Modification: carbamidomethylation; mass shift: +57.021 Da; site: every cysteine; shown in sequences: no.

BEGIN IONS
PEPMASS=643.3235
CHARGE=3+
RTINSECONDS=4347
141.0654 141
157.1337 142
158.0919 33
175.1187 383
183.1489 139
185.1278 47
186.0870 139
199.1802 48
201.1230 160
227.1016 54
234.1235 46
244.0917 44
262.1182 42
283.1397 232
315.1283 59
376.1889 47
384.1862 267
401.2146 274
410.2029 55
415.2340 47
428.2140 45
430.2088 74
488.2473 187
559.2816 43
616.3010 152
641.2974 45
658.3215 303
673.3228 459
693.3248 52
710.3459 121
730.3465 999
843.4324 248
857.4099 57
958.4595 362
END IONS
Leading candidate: LAGGEPANFLDIGGGASPER (confidence 99%)
PTMs: none; Calculated mass: 1926.9436 Da; Precursor mass error: +2.7 ppm; Backbone bonds with an ion: 13 of 19; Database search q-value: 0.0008; Order taken from the database: L1-A2, G3-E5, P6-N8, P18-E19
Peak assignments: 175.1187 -> y1+ +R, 401.2146 -> y3+ +PE, 488.2473 -> y4+ +S, 559.2816 -> y5+ +A, 616.3010 -> y6+ +G, 673.3228 -> y7+ +G, 730.3465 -> y8+ +G, 843.4324 -> y9+ +I, 958.4595 -> y10+ +D, 185.1278 -> b2+ +LA, 428.2140 -> b5+ +GGE, 710.3459 -> b8+ +PAN, 857.4099 -> b9+ +F, 158.0919 -> y1-NH3+, 384.1862 -> y3-NH3+, 658.3215 -> y13-NH3++, 410.2029 -> b5-H2O+, 693.3248 -> b8-NH3+, 157.1337 -> a2+, 186.0870 -> internal-AN, 227.1016 -> internal-EP, 234.1235 -> internal-NF-CO, 244.0917 -> internal-GGE, 262.1182 -> internal-NF, 283.1397 -> internal-PAN, 315.1283 -> internal-AGGE, 376.1889 -> internal-FLD, 430.2088 -> internal-PANF

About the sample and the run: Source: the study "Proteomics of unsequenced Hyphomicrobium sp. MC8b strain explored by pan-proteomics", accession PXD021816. Sample origin: Hyphomicrobium sp. MC8b. Conditions of this sample: strain: MC8b; material: cells; medium: mineral minimal medium; time: exponential phase; genome: PRJEB40967. The proteins underwent trypsin digestion. Tandem mass spectra were obtained on Q Exactive HF.